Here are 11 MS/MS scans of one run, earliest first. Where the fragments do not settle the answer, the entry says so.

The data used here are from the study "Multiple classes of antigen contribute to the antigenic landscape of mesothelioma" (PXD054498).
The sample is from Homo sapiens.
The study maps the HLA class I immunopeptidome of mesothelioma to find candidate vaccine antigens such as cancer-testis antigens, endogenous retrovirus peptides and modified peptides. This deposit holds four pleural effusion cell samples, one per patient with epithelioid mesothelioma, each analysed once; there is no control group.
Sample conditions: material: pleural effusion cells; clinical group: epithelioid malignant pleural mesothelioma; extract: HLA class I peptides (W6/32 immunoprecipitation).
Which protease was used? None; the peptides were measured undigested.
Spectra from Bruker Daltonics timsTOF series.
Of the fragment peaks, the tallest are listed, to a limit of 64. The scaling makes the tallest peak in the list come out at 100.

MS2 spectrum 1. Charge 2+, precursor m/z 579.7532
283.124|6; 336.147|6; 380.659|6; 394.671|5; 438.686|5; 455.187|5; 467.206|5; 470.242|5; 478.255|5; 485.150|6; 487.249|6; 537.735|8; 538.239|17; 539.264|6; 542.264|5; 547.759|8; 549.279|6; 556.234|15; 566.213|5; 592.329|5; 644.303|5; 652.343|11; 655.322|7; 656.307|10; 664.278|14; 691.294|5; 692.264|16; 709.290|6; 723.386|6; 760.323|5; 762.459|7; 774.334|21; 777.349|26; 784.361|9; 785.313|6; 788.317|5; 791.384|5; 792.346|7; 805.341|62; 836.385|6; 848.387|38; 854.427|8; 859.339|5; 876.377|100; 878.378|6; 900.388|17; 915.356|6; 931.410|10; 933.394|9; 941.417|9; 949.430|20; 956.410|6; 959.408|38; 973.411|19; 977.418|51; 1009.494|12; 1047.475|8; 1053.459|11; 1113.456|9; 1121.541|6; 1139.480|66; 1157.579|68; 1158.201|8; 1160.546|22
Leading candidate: FYGTM[Oxidation]IFTY (95%)
Marked peaks:
b7	876.377
b8	977.418
b8-H2O	959.408
y7	848.387
a8	949.430
precursor-CH4SO^2	547.759
y2	283.124
y6	791.384

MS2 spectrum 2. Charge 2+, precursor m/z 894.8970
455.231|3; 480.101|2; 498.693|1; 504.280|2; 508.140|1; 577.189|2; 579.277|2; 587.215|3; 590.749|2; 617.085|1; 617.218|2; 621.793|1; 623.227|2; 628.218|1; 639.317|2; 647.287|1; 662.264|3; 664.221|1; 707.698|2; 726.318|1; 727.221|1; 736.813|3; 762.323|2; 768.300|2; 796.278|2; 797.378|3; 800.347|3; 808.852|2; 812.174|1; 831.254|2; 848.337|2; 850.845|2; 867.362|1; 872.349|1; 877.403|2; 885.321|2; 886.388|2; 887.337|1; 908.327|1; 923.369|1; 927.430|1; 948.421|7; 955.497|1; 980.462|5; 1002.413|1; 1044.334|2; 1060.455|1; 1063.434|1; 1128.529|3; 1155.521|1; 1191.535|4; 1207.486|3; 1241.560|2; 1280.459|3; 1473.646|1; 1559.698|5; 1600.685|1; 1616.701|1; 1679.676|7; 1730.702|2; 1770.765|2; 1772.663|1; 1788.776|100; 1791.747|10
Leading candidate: SPRNPSSAGSWNSGSSGPG (90%)
Marked peaks:
precursor	1788.776
b16	1559.698
y8	662.264
b17-NH3^2	800.347
b8	797.378
b15^2	736.813
b4	455.231
b12	1241.560
y9	848.337
b6	639.317
precursor-NH3^2	886.388
b17^2	808.852
y12	1063.434
b17	1616.701

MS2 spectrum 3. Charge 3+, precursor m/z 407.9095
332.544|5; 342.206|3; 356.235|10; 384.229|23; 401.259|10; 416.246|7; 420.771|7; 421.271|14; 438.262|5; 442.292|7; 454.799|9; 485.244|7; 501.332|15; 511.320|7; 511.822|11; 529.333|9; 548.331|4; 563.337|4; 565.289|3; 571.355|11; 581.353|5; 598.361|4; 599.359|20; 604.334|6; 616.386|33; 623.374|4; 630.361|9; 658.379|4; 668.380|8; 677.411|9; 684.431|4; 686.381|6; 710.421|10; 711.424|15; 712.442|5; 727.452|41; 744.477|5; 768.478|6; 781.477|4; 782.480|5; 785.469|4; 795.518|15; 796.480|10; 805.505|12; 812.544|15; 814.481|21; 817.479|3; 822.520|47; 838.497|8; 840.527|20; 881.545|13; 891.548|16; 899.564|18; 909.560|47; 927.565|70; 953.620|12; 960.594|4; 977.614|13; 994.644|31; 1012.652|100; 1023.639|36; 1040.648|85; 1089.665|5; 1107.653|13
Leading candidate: RVQKSKLSLY (99%)
Marked peaks:
a9	1012.652
b9	1040.648
b8	927.565
b8-H2O	909.560
b7-H2O	822.520
b6	727.452
b3	384.229
b7	840.527
b5	599.359
a8	899.564
a7	812.544
a5	571.355
b9-H2O^2	511.822
a3	356.235
y7	838.497
internal-SKLS	416.246
b7^2	420.771
internal-KLSL	442.292
b5-H2O	581.353
y5	623.374

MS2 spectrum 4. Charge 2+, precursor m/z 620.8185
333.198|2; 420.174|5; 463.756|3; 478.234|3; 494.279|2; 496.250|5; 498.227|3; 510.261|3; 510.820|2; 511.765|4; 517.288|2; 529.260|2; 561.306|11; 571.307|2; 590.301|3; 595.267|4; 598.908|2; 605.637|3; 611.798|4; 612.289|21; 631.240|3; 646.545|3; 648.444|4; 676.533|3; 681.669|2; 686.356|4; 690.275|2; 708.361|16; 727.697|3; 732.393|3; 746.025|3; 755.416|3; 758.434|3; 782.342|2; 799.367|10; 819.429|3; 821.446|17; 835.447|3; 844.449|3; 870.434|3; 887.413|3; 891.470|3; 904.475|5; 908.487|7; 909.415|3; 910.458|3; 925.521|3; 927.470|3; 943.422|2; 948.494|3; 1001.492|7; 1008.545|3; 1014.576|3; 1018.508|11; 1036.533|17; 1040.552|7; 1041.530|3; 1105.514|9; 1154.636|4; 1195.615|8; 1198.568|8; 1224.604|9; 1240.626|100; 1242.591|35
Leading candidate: AELKHELSQW (99%)
Marked peaks:
precursor	1240.626
precursor-NH3^2	612.289
b9	1036.533
b7	821.446
b6	708.361
b9-H2O	1018.508
b5-H2O	561.306
y6	799.367
y8	1040.552
b8	908.487
y3	420.174
precursor-H2O^2	611.798
y8-H2O^2	511.765
b9-NH3^2	510.261
a9	1008.545
y7-NH3	910.458
y7	927.470
b8-NH3	891.470
y6-NH3	782.342

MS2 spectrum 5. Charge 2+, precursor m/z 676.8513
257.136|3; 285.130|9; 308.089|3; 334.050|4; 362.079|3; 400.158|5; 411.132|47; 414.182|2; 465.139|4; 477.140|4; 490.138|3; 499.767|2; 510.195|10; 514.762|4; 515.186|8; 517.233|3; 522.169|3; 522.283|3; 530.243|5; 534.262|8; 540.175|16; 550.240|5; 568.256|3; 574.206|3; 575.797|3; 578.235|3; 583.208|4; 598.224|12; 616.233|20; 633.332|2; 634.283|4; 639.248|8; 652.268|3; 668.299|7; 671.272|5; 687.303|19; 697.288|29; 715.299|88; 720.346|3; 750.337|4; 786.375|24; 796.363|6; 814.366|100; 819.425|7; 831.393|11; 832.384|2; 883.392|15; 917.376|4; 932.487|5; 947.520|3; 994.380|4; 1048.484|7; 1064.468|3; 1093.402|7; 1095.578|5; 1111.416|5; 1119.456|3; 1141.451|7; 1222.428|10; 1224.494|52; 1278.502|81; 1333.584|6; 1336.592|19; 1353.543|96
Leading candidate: KEYWLVKNSW (90%)
Marked peaks:
y4	534.262
b6	819.425
y8	1095.578
y7	932.487
b5	720.346
y4-NH3	517.233
b8-H2O^2	522.283
b7	947.520
y5	633.332

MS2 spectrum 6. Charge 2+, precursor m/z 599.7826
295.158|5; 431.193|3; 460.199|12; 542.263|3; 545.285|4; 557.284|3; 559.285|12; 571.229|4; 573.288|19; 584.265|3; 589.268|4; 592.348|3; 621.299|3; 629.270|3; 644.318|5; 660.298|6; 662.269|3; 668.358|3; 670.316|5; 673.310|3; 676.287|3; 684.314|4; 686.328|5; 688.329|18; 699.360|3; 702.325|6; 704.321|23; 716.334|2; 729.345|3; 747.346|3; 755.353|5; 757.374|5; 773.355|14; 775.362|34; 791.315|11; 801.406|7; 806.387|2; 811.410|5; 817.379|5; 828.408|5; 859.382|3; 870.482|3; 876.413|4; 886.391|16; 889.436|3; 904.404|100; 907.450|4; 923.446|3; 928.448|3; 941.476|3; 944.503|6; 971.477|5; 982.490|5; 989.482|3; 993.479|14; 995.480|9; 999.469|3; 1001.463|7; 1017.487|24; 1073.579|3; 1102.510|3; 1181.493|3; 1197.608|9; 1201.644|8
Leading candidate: SEKDIMAEIY (99%)
Marked peaks:
b8	904.404
b7	775.362
b9	1017.487
b6	704.321
b5	573.288
b8-H2O	886.391
b4	460.199
y2	295.158
b6-H2O	686.328
y8	982.490
a5	545.285
a8	876.413
b9-H2O	999.469
internal-DIMA	431.193
a9	989.482

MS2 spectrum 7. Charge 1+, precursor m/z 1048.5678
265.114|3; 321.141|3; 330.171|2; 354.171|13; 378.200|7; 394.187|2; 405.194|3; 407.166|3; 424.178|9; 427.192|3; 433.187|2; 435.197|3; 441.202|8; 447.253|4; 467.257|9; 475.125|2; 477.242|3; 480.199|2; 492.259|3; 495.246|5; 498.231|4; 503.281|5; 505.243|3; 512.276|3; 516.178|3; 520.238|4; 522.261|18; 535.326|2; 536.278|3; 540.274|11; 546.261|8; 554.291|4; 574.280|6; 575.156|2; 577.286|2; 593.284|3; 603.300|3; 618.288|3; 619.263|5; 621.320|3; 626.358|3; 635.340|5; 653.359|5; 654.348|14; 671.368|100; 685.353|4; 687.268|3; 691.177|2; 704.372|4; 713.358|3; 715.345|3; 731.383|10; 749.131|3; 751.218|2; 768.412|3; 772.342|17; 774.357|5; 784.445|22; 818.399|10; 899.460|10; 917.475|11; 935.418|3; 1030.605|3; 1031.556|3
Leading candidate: TYLPAGQSVL (99%)
Marked peaks:
y7	671.368
y8	784.445
y7-NH3	654.348
internal-PAGQ	354.171
internal-PAGQSV	540.274
b9	917.475
b9-H2O	899.460
b8	818.399
b7	731.383
internal-PAGQS	441.202
b3	378.200
y7-H2O	653.359
y5	503.281
b7-H2O	713.358
precursor-NH3	1031.556
b2	265.114
b6	603.300

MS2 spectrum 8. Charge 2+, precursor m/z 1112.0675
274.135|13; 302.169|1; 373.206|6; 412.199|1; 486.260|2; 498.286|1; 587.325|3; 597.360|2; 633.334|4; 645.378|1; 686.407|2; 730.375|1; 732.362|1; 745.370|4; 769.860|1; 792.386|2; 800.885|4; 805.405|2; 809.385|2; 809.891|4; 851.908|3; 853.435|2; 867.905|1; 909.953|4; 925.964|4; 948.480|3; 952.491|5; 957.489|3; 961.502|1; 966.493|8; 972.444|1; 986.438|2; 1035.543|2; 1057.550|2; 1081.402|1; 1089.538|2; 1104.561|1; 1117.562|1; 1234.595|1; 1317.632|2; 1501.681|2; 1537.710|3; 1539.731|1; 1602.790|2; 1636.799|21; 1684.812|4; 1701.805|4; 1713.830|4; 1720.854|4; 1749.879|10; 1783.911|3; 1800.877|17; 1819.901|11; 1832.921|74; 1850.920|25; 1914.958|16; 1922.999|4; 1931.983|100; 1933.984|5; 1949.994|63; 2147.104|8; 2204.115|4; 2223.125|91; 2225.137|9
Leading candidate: FPKPYPNNFETTTVITVPTG (90%)
Marked peaks:
b17-H2O	1931.983
precursor	2223.125
b16-H2O	1832.921
b17	1949.994
b16	1850.920
b14	1636.799
y3	274.135
b15	1749.879
b17-H2O^2	966.493
y4	373.206
b14-H2O^2	809.891
b5	633.334
b16^2	925.964
y6	587.325
b13	1537.710
y7	686.407
b11-H2O	1317.632
b6	730.375
b10	1234.595
internal-TTV	302.169

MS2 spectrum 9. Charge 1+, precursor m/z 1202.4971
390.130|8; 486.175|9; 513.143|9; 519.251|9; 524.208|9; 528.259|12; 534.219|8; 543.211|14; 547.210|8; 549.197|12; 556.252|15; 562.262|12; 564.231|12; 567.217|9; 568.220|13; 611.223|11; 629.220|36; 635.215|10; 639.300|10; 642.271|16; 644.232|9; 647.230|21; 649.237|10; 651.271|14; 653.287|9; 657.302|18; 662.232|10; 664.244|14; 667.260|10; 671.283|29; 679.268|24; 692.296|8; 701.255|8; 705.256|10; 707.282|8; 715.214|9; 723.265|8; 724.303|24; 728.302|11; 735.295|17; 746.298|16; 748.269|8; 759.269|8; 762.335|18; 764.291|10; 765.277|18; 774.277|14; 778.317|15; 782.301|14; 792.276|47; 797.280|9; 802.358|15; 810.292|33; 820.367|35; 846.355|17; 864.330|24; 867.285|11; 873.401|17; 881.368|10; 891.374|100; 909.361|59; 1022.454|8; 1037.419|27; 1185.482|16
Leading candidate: EESWDYVQF (99%)
Marked peaks:
b7	909.361
b6-H2O	792.276
b5-H2O	629.220
b6	810.292
b8	1037.419
b5	647.230
precursor-NH3	1185.482
a6	782.301
a7	881.368
y5-H2O	653.287

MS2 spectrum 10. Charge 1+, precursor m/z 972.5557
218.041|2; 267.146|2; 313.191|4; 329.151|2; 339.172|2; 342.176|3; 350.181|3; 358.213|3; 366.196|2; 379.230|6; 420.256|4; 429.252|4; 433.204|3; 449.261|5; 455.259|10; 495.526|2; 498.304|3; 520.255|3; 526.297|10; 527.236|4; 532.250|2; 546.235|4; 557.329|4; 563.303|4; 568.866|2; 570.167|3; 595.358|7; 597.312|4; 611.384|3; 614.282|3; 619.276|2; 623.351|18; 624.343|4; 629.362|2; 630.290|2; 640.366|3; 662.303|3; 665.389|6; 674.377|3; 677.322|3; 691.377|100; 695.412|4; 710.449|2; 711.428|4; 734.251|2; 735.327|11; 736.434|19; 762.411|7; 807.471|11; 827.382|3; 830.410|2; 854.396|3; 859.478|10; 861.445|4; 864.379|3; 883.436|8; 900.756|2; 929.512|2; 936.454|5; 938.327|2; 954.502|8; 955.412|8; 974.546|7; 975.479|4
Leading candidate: LPAPPFIAF (99%)
Marked peaks:
y6	691.377
b7	736.434
b6	623.351
b8	807.471
internal-PPFI	455.259
internal-PPFIA	526.297
y7	762.411
a6	595.358
b4	379.230
internal-PFIA	429.252
internal-PFI	358.213
internal-PPF	342.176

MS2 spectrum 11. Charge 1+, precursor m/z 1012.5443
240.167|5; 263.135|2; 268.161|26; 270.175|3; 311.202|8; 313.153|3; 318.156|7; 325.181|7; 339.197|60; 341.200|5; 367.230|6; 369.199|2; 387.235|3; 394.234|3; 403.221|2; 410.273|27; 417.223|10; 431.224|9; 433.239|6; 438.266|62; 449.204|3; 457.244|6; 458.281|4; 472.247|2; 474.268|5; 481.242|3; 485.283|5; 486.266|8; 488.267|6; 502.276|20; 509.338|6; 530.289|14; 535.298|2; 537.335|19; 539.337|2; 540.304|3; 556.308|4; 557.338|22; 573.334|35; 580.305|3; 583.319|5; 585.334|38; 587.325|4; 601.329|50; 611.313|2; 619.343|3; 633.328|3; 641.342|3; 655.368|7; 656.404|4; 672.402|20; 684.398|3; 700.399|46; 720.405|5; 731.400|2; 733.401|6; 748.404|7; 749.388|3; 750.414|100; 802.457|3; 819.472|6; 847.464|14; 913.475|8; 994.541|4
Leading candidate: VYPGIAVFF (80%) / VYPGLAVFF (20%)
The sequence fits with Ile and with Leu.
Marked peaks under the best match:
y7	750.414
internal-PGIAV	438.266
internal-PGIA	339.197
b6	601.329
b7	700.399
internal-PGIAVF	585.334
a6	573.334
internal-PGI	268.161
a7	672.402
b8	847.464
b5	530.289
internal-YPGI	431.224
y8	913.475
a8	819.472
b6-H2O	583.319
precursor-H2O	994.541
y2	313.153
b2	263.135